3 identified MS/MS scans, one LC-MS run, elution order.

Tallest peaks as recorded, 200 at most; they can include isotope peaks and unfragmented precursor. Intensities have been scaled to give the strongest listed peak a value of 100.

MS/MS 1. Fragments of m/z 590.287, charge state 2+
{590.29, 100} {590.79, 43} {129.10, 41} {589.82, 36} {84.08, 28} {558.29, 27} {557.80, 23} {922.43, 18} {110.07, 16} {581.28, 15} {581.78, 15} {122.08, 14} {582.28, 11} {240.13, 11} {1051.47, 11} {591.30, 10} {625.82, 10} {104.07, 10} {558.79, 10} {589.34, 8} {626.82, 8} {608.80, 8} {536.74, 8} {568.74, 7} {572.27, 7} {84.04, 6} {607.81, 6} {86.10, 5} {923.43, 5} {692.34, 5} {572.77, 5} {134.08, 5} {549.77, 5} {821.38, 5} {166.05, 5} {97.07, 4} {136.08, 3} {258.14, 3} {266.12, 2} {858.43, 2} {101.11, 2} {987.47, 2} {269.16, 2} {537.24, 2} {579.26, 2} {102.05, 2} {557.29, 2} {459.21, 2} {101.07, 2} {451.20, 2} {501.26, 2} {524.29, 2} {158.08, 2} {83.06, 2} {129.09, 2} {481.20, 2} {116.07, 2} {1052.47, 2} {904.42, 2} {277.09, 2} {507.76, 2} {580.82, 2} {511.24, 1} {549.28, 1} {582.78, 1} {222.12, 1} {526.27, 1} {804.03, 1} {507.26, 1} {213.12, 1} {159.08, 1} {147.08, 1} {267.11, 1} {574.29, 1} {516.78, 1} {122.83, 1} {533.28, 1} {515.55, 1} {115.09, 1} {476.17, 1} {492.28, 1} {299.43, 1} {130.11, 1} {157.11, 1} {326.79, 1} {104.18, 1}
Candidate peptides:
* KETELQREM(ox): 99%
Molecular formula: C47H82N14O19S; Cleavages seen: 7 of 8; Observed mass: 1178.559 Da
Explained peaks: 84.04 [imm(E-H2O)], 84.08 [imm(K-NH3)], 86.10 [imm(L/I)], 101.07 [imm(Q)], 101.11 [a1+], 102.05 [imm(E)], 166.05 [y1+], 240.13 [b2-H2O+], 258.14 [b2+], 277.09 [y2-H2O+], 451.20 [y3+], 507.76 [b8++], 558.29 [parent-CH4SO++], 558.79 [parent-CH4SO++ iso1], 579.26 [y4+], 581.28 [parent-H2O++], 581.78 [parent-H2O++ iso1], 582.28 [parent-H2O++ iso2], 590.29 [parent++], 590.79 [parent++ iso1], 692.34 [y5+], 821.38 [y6+], 858.43 [y7-CH4SO+], 904.42 [y7-H2O+], 922.43 [y7+], 923.43 [y7+ iso1], 1051.47 [y8+]

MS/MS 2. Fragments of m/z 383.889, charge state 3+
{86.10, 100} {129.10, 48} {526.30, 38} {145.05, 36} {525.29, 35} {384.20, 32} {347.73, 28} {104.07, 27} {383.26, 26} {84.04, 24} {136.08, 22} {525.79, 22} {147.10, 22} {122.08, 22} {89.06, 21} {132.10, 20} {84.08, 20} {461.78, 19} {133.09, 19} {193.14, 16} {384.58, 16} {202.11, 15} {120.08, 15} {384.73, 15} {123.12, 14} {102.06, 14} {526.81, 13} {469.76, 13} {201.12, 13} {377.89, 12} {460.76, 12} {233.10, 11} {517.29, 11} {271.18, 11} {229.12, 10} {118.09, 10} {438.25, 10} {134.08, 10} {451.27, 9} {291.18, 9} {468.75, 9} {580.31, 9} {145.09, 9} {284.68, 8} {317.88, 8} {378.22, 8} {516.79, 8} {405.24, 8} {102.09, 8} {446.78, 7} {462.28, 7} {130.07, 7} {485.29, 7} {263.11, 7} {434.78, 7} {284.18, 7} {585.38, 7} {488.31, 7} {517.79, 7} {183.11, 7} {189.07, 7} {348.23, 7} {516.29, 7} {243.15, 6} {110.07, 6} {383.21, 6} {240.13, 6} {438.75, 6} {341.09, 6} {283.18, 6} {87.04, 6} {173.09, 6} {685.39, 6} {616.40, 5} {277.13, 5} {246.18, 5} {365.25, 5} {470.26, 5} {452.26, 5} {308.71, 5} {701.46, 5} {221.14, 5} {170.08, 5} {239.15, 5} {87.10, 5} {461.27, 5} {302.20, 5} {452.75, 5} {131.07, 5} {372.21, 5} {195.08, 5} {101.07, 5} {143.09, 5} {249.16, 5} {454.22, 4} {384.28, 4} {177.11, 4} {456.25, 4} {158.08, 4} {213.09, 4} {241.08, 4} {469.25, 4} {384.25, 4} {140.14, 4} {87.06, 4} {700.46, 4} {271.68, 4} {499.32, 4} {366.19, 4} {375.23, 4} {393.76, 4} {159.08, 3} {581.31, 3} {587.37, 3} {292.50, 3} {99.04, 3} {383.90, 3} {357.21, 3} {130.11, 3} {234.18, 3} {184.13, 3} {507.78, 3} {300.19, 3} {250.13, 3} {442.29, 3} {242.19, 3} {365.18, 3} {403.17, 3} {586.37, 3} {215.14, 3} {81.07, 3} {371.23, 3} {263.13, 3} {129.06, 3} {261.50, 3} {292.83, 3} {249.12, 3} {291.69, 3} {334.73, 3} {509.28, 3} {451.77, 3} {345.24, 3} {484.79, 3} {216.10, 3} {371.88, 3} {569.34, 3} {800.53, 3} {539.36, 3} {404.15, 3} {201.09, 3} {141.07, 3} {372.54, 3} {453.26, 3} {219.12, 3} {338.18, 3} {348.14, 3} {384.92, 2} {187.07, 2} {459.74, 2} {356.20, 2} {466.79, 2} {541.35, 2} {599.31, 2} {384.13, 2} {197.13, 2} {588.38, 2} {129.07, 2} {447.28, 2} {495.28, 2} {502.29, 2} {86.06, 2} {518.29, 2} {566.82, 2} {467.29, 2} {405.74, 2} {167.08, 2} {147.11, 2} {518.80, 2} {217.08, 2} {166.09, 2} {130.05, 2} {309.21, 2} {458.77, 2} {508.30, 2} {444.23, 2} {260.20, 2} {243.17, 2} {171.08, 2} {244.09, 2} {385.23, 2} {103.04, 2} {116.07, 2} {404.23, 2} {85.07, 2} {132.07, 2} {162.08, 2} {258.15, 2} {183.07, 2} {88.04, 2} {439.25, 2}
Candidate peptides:
* QEYLKIEKV: 99%
Molecular formula: C53H88N12O16; Cleavages seen: 7 of 8; Observed mass: 1148.645 Da
Explained peaks: 84.04 [imm(E-H2O)], 84.08 [imm(K-NH3)], 86.10 [imm(L/I)], 87.10 [imm(L/I) iso1], 101.07 [a1+], 102.06 [imm(E)], 118.09 [y1+], 136.08 [imm(Y)], 241.08 [b2-NH3+], 246.18 [y2+], 300.19 [y5-NH3++], 308.71 [y5++], 309.21 [y5++ iso1], 357.21 [y3-H2O+], 365.25 [y6++], 375.23 [y3+], 377.89 [parent-H2O+++], 378.22 [parent-H2O+++ iso1], 403.17 [b3-H2O+], 404.15 [b3-NH3+], 444.23 [b7-NH3++], 446.78 [y7++], 447.28 [y7++ iso1], 452.75 [b7++], 488.31 [y4+], 502.29 [y8-H2O++], 507.78 [b8-H2O++], 516.79 [b8++], 616.40 [y5+]

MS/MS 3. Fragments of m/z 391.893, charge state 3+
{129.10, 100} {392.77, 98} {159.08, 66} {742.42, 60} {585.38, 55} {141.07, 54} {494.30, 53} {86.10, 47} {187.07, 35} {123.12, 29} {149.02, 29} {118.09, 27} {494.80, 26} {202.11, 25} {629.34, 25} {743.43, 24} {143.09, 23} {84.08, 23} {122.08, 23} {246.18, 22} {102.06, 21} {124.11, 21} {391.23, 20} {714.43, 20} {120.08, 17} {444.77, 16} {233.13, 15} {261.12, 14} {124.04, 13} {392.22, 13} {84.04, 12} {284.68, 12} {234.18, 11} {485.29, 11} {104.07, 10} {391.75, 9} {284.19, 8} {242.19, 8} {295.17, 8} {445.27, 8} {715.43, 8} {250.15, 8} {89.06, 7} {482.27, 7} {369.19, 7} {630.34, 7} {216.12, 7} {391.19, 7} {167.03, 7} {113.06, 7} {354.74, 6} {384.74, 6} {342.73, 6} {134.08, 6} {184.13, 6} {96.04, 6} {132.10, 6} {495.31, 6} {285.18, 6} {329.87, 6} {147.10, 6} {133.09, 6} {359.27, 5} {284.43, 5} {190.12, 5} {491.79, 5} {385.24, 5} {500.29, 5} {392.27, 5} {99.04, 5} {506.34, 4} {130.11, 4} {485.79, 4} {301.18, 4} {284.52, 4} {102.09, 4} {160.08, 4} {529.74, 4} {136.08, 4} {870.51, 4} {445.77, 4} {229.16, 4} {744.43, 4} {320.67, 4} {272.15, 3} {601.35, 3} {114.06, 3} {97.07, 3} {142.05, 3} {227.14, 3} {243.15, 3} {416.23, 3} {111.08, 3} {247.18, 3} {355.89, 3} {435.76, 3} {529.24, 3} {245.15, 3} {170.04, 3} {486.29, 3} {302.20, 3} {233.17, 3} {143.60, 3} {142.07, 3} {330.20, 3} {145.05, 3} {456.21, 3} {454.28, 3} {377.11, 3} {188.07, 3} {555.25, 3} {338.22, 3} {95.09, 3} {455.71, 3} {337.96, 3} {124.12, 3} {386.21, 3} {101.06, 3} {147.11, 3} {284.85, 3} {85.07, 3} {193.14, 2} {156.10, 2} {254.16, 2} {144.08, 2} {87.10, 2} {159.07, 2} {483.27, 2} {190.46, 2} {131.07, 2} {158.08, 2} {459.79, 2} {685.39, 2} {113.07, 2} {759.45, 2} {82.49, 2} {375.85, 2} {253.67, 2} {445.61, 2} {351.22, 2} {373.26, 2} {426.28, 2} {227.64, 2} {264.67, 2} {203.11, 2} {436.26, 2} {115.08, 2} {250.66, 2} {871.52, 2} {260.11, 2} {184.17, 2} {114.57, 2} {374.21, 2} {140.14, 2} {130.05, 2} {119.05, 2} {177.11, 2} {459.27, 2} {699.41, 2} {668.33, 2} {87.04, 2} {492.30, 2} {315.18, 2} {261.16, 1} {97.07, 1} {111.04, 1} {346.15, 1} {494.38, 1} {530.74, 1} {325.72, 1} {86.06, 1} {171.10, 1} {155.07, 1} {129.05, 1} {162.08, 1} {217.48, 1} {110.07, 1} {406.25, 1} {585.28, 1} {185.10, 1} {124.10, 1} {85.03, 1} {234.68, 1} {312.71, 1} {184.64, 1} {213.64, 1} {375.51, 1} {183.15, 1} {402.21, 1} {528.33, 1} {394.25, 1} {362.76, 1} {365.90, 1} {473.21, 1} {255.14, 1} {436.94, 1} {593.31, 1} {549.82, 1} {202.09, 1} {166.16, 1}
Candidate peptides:
* GEPRDIFLKV: 99%
Molecular formula: C54H88N14O15; Cleavages seen: 6 of 9; Observed mass: 1172.657 Da
Explained peaks: 84.04 [imm(E-H2O)], 84.08 [imm(K-NH3)], 86.10 [imm(L/I)], 87.10 [imm(L/I) iso1], 102.06 [imm(E)], 118.09 [y1+], 120.08 [imm(F)], 159.08 [a2+], 160.08 [a2+ iso1], 187.07 [b2+], 188.07 [b2+ iso1], 229.16 [y2-NH3+], 246.18 [y2+], 247.18 [y2+ iso1], 253.67 [y4++], 329.87 [y8+++], 330.20 [y8+++ iso1], 359.27 [y3+], 369.19 [internal PRD], 386.21 [parent-NH3+++], 482.27 [internal PRDI], 483.27 [internal PRDI iso1], 494.30 [y8++], 494.80 [y8++ iso1], 495.31 [y8++ iso2], 506.34 [y4+], 549.82 [y9-H2O++], 555.25 [b5+], 629.34 [internal PRDIF], 630.34 [internal PRDIF iso1], 668.33 [b6+], 742.42 [internal PRDIFL], 743.43 [internal PRDIFL iso1], 744.43 [internal PRDIFL iso2]

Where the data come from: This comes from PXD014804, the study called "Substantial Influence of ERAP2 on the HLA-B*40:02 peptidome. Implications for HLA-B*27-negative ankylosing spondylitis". The sample was sourced from Homo sapiens. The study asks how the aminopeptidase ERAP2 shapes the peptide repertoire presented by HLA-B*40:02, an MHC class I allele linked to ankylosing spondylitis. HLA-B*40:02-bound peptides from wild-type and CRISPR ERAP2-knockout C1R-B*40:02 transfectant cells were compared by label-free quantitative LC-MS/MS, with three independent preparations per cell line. HLA class I peptides immunopurified from 1x10^9 cells with W6/32 antibody, eluted with 1% TFA, 5 kDa filtered; Reprosil C18-Aqua capillary column, 180 min 7-40% acetonitrile gradient, Q Exactive Plus data-dependent MS/MS. Experimental condition: strain: HMy2.C1R transfected with HLA-B*40:02; material: B lymphoblastoid cells; extract: HLA class I-bound peptides (W6/32 immunoaffinity, acid elution). The workflow contained no protease digestion step. Fragmentation | HCD.